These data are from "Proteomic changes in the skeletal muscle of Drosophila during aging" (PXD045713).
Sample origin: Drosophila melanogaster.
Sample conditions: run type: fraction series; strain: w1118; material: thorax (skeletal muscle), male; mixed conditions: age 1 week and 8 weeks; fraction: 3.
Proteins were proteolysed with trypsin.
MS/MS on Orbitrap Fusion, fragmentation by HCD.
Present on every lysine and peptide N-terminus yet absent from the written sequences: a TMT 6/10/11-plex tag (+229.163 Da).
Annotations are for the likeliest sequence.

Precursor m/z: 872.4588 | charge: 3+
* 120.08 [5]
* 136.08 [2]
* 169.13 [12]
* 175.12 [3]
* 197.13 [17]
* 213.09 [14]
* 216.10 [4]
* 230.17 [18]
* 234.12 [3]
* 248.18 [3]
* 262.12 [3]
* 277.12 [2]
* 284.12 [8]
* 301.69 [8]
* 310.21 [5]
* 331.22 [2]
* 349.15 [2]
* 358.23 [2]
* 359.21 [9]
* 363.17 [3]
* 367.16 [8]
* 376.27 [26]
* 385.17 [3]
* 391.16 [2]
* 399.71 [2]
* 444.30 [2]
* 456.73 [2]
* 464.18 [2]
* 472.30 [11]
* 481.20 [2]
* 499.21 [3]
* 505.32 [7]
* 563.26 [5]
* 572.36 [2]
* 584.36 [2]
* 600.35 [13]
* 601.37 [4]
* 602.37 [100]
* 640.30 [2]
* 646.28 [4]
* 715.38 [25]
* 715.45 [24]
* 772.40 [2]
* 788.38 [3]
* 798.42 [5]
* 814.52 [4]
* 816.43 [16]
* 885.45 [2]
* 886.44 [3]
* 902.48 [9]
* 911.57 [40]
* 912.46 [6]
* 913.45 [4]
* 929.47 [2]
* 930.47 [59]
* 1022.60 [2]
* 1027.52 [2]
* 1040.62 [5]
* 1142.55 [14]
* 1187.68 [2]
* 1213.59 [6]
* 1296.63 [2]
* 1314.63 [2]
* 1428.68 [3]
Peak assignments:
y1 +K 376.27
y2 +E 505.32
y3 +P 602.37
y3(2+) 301.69
y4 +L 715.45
y4(2+) 358.23
y5 +V 814.52
y6 +P 911.57
y7 +E 1040.62
y8 +F 1187.68
b1 +E 359.21
b2 +I 472.30
b3 +Q 600.35
b4 +D 715.38
b5 +T 816.43
b6 +N 930.47
b7 +P 1027.52
b8 +D 1142.55
b9 +A 1213.59
b10 +T 1314.63
b11 +N 1428.68
y3-18 584.36
y7-18 1022.60
b5-18 798.42
b6-18 912.46
b6-17 913.45
b10-18 1296.63
a1 331.22
a2 444.30
a3 572.36
a6 902.48
int(PV-28) 169.13
int(PV) 197.13
int(PD) 213.09
int(TN) 216.10
int(NF-28) 234.12
int(NF) 262.12
int(FE) 277.12
int(PDA) 284.12
int(PVL) 310.21
int(TNF) 363.17
int(PDAT) 385.17
int(NFE) 391.16
int(PDATN) 499.21
int(PDATNF) 646.28
immonium F 120.08
intact tag 230.17
Proposed peptide: EIQDTNPDATNFEPVLPEK (prob. 99%)
Mods: only the fixed ones
Theoretical neutral mass: 2614.3532 Da
Precursor error: +0.5 ppm
Explained intensity: 91%
Bonds covered: 18 of 18
Residues whose order the peaks leave open: none